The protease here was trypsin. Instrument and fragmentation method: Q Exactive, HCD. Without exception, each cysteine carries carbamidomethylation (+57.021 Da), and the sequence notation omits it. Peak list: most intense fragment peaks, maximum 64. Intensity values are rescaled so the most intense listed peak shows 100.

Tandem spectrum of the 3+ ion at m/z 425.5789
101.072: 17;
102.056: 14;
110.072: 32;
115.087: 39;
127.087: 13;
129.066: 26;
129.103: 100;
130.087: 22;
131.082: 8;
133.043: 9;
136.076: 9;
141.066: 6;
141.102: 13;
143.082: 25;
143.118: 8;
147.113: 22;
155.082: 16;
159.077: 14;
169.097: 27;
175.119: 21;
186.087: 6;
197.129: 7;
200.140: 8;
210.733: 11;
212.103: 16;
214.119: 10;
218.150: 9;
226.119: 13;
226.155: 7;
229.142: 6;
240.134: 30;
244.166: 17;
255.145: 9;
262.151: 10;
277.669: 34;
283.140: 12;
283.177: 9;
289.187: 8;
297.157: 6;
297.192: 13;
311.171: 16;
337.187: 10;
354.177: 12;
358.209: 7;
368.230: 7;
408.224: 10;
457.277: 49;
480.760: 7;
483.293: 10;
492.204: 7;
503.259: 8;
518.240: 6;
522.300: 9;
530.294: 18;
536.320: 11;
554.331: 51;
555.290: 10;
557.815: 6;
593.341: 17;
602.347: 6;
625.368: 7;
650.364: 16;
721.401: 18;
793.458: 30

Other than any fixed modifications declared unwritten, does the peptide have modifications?
No reportable modification.

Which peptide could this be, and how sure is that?
AGGPAKPAAPPAAAK (confident)

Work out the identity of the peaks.
101.072	a2
129.066	b2
129.103	y1-H2O
130.087	y1-NH3
147.113	y1
186.087	b3
200.140	y2-H2O
212.103	int(GGP)
214.119	int(AAA)
218.150	y2
226.119	int(GPA)
229.142	y5²⁺
240.134	int(PAA)
255.145	a4
277.669	y6²⁺
283.140	b4
289.187	y3
297.192	int(PAK)
311.171	int(PAAA)
337.187	int(PAAP)
354.177	b5
368.230	int(AKPA)
408.224	int(PPAAA)
457.277	y5
536.320	int(PAKPAA)
554.331	y6
602.347	y14²⁺
625.368	y7
650.364	b8
721.401	b9
793.458	y9

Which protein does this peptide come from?
Translation elongation factor EF1B beta/delta subunit guanine nucleotide exchange domain-containing protein (BOX15_Mlig005313g2, A0A267GLP4), residues 96 to 110; the same sequence is also encoded elsewhere (other genes: 1).

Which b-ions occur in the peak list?
b2, b3, b4, b5, b8 and b9.

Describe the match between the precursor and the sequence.
Taking 425.5787 as the calculated m/z, the error equals +0.5 ppm.